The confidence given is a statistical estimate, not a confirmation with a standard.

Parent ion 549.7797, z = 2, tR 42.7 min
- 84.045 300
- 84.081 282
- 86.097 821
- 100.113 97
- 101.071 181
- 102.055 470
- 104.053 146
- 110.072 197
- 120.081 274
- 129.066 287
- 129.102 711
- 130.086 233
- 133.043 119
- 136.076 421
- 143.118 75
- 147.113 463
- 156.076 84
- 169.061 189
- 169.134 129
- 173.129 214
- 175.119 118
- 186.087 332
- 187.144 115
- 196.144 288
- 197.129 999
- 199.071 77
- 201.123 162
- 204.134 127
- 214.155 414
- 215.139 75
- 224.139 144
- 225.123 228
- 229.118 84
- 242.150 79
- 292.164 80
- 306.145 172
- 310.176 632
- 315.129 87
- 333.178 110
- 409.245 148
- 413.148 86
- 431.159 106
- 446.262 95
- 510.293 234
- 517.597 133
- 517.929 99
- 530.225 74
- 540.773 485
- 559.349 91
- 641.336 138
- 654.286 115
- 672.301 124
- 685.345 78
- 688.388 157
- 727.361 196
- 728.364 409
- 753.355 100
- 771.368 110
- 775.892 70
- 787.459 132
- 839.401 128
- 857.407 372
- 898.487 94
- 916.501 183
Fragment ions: 84.045 is imm(E-H2O), 84.081 is imm(K-NH3), 86.097 is imm(L/I), 101.071 is a1+, 102.055 is imm(E), 104.053 is imm(M), 129.102 is y1-H2O+, 130.086 is y1-NH3+, 136.076 is imm(Y), 147.113 is y1+, 173.129 is int TV-CO, 201.123 is int TV, 214.155 is a2+, 224.139 is b2-H2O+, 225.123 is b2-NH3+, 242.150 is b2+, 292.164 is y2-H2O+, 310.176 is y2+, 409.245 is y3+, 510.293 is y4+, 540.773 is parent-H2O++, 641.336 is y5+, 672.301 is b6-H2O+, 728.364 is y6+, 771.368 is b7-H2O+, 839.401 is y7-H2O+, 857.407 is y7+
Putative peptide: QIESMTVYK (secure, 99%)
PTMs: none; Formula: C48H79N11O16S; Precursor error: +2.0 ppm; Matched intensity: 58%; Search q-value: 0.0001; Protein match: Phospholipase B-like (GL50803_0093548, A8BTQ0); Residues: 341-349; Taxon: Giardia intestinalis; Precursor neutral mass: 1097.545 Da

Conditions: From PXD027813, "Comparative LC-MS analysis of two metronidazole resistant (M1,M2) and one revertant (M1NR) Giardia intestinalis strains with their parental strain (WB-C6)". Taxon: Giardia lamblia ATCC 50803. Trophozoites grown to 80% confluence in TYI-S-33, PBS-washed pellets lysed in octyl glucopyranoside/6 M urea, reduced, alkylated, on-filter trypsin digest; label-free 150 min C18 reversed-phase gradient on Q Exactive Plus Orbitrap. Sample conditions: material: trophozoite cells; medium: TYI-S-33; strain: WB-C6; genotype: parental, metronidazole sensitive. The proteins had been digested by trypsin. Instrument: Q Exactive Plus, HCD.